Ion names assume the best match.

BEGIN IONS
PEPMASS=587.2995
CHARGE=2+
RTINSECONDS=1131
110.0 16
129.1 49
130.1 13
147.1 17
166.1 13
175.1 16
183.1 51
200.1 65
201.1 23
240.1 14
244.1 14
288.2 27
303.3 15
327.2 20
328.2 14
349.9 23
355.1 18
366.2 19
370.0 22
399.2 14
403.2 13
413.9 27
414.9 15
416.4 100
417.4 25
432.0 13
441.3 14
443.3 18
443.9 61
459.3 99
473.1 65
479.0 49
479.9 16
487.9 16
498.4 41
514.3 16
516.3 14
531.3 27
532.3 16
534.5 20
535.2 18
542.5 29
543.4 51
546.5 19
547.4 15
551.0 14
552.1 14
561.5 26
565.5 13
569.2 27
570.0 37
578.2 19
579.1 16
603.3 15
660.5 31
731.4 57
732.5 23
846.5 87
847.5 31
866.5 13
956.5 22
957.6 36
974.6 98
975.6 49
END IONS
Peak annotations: 147.1 = y1 | 303.3 = y2 | 416.4 = y3 | 531.3 = y4 | 660.5 = y5 | 731.4 = y6 | 366.2 = y6++ | 846.5 = y7 | 974.6 = y8 | 487.9 = y8++ | 200.1 = b2 | 328.2 = b3 | 443.3 = b4 | 514.3 = b5 | 129.1 = y1-H2O | 956.5 = y8-H2O | 183.1 = b2-NH3 | 417.4 = y3 13C | 732.5 = y6 13C | 847.5 = y7 13C | 975.6 = y8 13C
Top candidate: AQQDAEDIRK, near certain
Modified residues: none
Elemental formula: C47H80N16O19
Monoisotopic mass: 1172.5786 Da
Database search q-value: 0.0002
Protein match: Dynein regulatory complex subunit 3 (Tb06.30P15.410, Q586H5)
Species: Trypanosoma brucei
Stretches of unproven order: A1-Q2

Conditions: Sample source (organism): Trypanosoma brucei. Recorded for this sample: strain: procyclic form 29-13; material: mitochondrial extract; extract: streptavidin pulldown of biotinylated proteins; genotype: RESC8-TurboID, RESC14 RNAi. Peptides were produced with trypsin as the protease. Fragment spectra were generated by HCD and measured on Orbitrap Fusion Lumos. MS2 resolution: low (0.5 m/z tolerance).